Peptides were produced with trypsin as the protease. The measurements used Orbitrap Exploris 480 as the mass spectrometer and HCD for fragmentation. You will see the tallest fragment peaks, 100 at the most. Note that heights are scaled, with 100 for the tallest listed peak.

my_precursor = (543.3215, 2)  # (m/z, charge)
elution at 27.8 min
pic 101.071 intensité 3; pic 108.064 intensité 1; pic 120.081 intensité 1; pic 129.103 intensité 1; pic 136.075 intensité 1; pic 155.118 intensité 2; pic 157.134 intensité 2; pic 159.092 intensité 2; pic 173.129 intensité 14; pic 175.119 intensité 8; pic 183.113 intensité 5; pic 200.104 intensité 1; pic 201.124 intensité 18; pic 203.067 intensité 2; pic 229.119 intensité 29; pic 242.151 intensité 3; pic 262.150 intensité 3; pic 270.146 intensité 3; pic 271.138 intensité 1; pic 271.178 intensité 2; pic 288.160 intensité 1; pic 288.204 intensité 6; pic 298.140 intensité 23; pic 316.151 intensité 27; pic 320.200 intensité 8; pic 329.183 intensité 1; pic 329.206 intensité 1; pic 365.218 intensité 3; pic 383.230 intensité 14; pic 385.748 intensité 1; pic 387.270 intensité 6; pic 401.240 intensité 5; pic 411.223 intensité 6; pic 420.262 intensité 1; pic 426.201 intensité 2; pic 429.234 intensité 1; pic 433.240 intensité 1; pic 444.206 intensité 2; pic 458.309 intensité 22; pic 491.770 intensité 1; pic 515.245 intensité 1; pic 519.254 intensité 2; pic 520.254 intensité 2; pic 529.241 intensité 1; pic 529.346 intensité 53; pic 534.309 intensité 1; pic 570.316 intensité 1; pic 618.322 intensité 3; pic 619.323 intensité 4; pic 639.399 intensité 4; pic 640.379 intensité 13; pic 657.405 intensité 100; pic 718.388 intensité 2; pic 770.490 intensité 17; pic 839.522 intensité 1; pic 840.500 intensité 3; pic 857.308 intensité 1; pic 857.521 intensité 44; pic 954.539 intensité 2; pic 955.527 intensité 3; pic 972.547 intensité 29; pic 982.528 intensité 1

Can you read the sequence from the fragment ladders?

A neutral mass of 1084.628 Da follows from the precursor at m/z 543.3215 with charge 2+.

In the y series, reading runs from the C-terminus and begins at water plus a proton (19.018):
y1 175.119: +156.101 = R
y2 288.204: +113.085 = L/I
y3 387.270: +99.066 = V
y4 458.309: +71.039 = A
y5 529.346: +71.037 = A
y6 657.405: +128.059 = Q
y7 770.490: +113.085 = L/I
y8 857.521: +87.031 = S
y9 972.547: +115.026 = D
What remains between the final y ion and the whole peptide (MH+)? 113.09 = L/I

b ladder from the N-terminus, baseline proton = 1.007:
b2 229.119: +228.112 = a gap, perhaps D + L/I, or E + V, or M + P
b3 316.151: +87.032 = S
b4 429.234: +113.083 = L/I

We match the spectrum to LDSIQAAVLR, calculated mass 1084.624 Da. Caveat: nothing in these steps tells L from I.

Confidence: 99%
Explained peaks:
- immonium Q, 101.071
- y1, 175.119
- internal QA, 200.104
- a2, 201.124
- internal DS, 203.067
- b2, 229.119
- internal IQ, 242.151
- internal QAA, 271.138
- y2-NH3, 271.178
- y2, 288.204
- b3-H2O, 298.140
- b3, 316.151
- internal SIQ, 329.183
- y6²⁺, 329.206
- y7²⁺, 385.748
- y3, 387.270
- a4, 401.240
- b4-H2O, 411.223
- y8-H2O²⁺, 420.262
- b4, 429.234
- internal DSIQ, 444.206
- y4, 458.309
- y5, 529.346
- p-H2O²⁺, 534.309
- y6-NH3, 640.379
- y6, 657.405
- y7, 770.490
- y8-NH3, 840.500
- y8, 857.521
- y9-H2O, 954.539
- y9-NH3, 955.527
- y9, 972.547